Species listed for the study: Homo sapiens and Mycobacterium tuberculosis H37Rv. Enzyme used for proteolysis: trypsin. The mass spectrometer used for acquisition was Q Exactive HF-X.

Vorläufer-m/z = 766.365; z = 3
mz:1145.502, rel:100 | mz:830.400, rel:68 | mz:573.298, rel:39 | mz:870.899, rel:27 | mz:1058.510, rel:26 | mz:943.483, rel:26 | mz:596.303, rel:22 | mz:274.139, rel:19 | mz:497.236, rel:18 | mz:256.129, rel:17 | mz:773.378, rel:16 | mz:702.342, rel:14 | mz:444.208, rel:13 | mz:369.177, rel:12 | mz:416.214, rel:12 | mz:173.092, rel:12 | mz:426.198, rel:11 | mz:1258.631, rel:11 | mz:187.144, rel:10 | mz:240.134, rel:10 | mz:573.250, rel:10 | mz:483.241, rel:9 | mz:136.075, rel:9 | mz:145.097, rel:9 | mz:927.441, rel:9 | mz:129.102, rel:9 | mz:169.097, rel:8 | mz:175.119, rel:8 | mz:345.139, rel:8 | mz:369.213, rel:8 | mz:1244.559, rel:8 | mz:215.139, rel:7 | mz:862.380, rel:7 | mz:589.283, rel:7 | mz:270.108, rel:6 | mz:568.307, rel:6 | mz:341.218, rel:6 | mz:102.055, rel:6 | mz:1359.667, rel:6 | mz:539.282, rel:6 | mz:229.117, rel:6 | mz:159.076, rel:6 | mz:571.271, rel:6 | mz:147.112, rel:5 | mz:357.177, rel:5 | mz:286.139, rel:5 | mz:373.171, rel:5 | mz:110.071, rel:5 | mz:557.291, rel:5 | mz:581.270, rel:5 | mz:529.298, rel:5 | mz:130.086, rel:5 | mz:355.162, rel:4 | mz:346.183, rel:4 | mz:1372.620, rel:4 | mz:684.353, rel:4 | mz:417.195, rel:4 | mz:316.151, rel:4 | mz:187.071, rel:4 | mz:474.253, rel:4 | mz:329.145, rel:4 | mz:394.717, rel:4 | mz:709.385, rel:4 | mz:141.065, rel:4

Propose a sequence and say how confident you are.
ASEGVIPAAEQVPGESYEHGNR 0.99

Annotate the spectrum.
m/z 175.119: y1
m/z 346.183: y3
m/z 483.241: y4
m/z 862.380: y7
m/z 1145.502: y10
m/z 573.250: y10++
m/z 1244.559: y11
m/z 1372.620: y12
m/z 870.899: y16++
m/z 927.441: y17++
m/z 159.076: b2
m/z 345.139: b4
m/z 444.208: b5
m/z 557.291: b6
m/z 141.065: b2-H2O
m/z 270.108: b3-H2O
m/z 426.198: b5-H2O
m/z 539.282: b6-H2O
m/z 416.214: a5
m/z 529.298: a6
m/z 240.134: PAA internal
m/z 286.139: EGV internal
m/z 329.145: AEQ internal
m/z 357.177: EQV internal
m/z 369.177: PAAE internal
m/z 373.171: SEGV internal
m/z 497.236: PAAEQ internal
m/z 596.303: PAAEQV internal
m/z 102.055: imm. E
m/z 110.071: imm. H
m/z 136.075: imm. Y
Likely co-fragmented peptide: TATLSDLGAEPATER [z=2] - b2 173.092, b3 274.139, b5 474.253, y5 573.298, b6 589.283, y6 702.342, y7 773.378, y8 830.400, y9 943.483, y10 1058.510, y12 1258.631, y13 1359.667